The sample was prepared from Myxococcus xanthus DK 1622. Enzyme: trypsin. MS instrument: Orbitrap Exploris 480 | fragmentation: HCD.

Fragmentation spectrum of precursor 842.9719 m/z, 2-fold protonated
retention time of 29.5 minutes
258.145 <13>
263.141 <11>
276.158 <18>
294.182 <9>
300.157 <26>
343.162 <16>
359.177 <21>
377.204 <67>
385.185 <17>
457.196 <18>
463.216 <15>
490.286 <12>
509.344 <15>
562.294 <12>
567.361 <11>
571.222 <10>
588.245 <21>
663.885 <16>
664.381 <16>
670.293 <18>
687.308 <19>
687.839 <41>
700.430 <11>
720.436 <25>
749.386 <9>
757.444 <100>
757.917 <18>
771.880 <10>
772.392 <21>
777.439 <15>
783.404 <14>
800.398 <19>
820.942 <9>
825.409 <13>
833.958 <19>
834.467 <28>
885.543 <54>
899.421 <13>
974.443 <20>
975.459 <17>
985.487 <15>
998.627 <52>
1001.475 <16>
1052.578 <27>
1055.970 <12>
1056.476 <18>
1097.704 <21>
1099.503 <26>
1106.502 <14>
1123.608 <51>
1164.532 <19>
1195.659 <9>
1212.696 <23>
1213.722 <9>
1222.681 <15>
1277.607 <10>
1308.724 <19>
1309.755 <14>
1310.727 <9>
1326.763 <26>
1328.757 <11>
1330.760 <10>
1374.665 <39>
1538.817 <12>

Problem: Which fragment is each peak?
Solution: y2 at 276.158 | y3 at 377.204 | y4 at 490.286 | y6 at 700.430 | y7 at 757.444 | y8 at 885.543 | y9 at 998.627 | y10 at 1097.704 | y11 at 1212.696 | y12 at 1326.763 | y12 2+ at 663.885 | y13 2+ at 720.436 | y14 2+ at 777.439 | b3 at 359.177 | b5 at 588.245 | b6 at 687.308 | b7 at 800.398 | b11 at 1195.659 | b12 at 1308.724 | b14 at 1538.817 | y2-H2O at 258.145 | y12-NH3 at 1309.755 | b5-NH3 at 571.222 | b6-NH3 at 670.293 | prec-H2O 2+ at 833.958 | prec-NH3 2+ at 834.467 | int LND at 343.162 | y12 2+ iso1 at 664.381

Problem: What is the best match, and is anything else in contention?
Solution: MNLNDVIKGPLITEK
Confidence: very high

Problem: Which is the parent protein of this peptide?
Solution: Large ribosomal subunit protein uL23 (rplW, Q1D773), residues 1 to 15.

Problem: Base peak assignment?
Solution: Ion y7 is the peak at m/z 757.444: the last 7 residues (GPLITEK), charge 1+.

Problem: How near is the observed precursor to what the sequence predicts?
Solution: The computed m/z is 842.9687; the error is therefore +3.7 ppm.

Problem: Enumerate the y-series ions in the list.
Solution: y2, y3, y4, y6, y7, y8, y9, y10, y11, y12, y13 and y14.